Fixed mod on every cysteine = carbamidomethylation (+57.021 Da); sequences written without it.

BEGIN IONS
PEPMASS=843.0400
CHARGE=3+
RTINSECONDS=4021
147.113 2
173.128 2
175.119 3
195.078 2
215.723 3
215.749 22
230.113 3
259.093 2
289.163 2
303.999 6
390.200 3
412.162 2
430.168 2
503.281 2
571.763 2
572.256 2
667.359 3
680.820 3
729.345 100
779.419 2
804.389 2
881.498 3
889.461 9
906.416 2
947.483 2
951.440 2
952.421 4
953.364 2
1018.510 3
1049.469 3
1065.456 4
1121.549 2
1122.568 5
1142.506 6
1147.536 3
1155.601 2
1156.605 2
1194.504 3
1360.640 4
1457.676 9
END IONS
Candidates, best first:
  KDPM[Oxidation]DDSFLEGEEEN[Deamidated]GLTLNEK - 70%
  KDP[Oxidation]MDDSFLEGEEEN[Deamidated]GLTLNEK - 15%
Organism: Bos taurus; Measured neutral mass: 2526.098 Da
Peaks accounted for, assuming the first:
147.113  y1
390.200  y3
503.281  y4
889.461  y8
1018.510  y9
1147.536  y10
1142.506  y20++
1065.456  b9
1194.504  b10

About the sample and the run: Sample origin: Bos taurus. Conditions of this sample: material: hypothalamic arcuate nucleus. Proteins were subjected to digestion with trypsin. For these measurements the instrument was Q Exactive HF and fragmentation was done by HCD.